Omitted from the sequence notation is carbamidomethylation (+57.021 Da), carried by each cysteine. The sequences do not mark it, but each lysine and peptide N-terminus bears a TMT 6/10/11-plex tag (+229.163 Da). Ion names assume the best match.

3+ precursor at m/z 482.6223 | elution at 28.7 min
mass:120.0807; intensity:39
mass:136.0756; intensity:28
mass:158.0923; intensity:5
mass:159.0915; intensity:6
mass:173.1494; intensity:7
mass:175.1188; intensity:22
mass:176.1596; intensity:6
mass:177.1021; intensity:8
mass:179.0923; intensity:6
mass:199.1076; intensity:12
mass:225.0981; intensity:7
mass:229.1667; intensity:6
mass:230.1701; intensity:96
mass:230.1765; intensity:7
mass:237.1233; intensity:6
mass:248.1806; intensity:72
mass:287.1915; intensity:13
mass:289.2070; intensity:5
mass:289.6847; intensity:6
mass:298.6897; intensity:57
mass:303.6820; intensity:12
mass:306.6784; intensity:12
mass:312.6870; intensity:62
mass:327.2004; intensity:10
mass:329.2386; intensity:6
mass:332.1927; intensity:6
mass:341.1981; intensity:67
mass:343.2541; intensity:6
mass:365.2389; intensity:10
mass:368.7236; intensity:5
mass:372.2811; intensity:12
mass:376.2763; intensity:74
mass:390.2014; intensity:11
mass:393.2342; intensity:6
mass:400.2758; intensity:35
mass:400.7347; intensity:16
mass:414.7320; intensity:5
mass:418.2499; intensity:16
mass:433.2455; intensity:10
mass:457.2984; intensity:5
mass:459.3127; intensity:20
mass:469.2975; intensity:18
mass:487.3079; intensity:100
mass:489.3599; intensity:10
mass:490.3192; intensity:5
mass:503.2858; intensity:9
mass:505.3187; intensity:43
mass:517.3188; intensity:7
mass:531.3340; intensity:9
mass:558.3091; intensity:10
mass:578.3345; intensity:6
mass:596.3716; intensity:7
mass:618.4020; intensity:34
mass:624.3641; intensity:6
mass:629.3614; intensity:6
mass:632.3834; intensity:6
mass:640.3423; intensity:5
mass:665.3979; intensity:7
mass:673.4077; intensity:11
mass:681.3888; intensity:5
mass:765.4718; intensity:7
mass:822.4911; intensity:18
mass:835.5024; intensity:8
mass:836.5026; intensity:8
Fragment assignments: 376.28 -> y1, 505.32 -> y2, 618.40 -> y3, 765.47 -> y4, 822.49 -> y5, 287.19 -> b1, 400.28 -> b2, 487.31 -> b3, 624.36 -> b4, 312.69 -> b4++, 681.39 -> b5, 341.20 -> b5++, 414.73 -> b6++, 469.30 -> b3-H2O, 303.68 -> b4-H2O++, 332.19 -> b5-H2O++, 372.28 -> a2, 459.31 -> a3, 596.37 -> a4, 225.10 -> int SH, 390.20 -> int FLE, 120.08 -> F immonium, 230.17 -> intact tag
Putative IDs:
  GLSHGFLEK - 0.99
Modifications: only the fixed ones; Formula: C61[13C]8H110N14[15N]2O17; Error: +0.5 ppm; Backbone bonds with an ion: 8 of 8; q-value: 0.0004; Source protein: Midasin (Mdn1, A0A0G2K9L9); Protein positions: 2894-2902; Organism: Rattus norvegicus; Observed mass: 1444.845 Da; Residues whose order the peaks leave open: none

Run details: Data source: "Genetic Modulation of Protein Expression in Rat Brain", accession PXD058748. Biological source: Rattus norvegicus. Whole brain lysed in urea, Lys-C and trypsin digestion, 11-plex or 16-plex TMT labelling, offline basic reversed-phase fractionation, acidic LC-MS/MS on Orbitrap Fusion. Sample conditions: material: whole brain. Protein digestion was performed with trypsin. Mass spectrometer Orbitrap Fusion, fragmentation HCD.